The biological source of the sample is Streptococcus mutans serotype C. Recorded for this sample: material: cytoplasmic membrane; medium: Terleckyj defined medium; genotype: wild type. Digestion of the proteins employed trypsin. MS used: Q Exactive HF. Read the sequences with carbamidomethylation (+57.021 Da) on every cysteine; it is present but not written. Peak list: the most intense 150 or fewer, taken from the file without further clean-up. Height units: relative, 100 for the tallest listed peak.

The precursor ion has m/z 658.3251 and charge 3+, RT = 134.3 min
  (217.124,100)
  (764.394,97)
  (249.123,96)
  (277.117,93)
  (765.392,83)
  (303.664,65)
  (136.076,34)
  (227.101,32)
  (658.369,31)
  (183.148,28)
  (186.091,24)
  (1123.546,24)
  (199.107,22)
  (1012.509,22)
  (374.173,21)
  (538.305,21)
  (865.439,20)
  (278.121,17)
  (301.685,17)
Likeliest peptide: FEFEPLPTFTPELFMK
Certainty: 90%
Elemental formula: C97H137N17O25S | Theoretical neutral mass: 1971.9692 Da | Precursor mass error: -8.0 ppm | Share of listed intensity explained: 59% | Bond coverage: 5 of 15 | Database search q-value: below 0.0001 | Organism: Streptococcus mutans | Precursor neutral mass: 1971.953 Da | Residues whose order the peaks leave open: F1-E2, F3-T8, P11-E12, L13-K16
Annotated peaks:
199.11: int PT
227.10: int EP
249.12: a2
277.12: b2
278.12: b2 13C
538.31: y4
764.39: y6
765.39: y6 13C
865.44: y7
1012.51: y8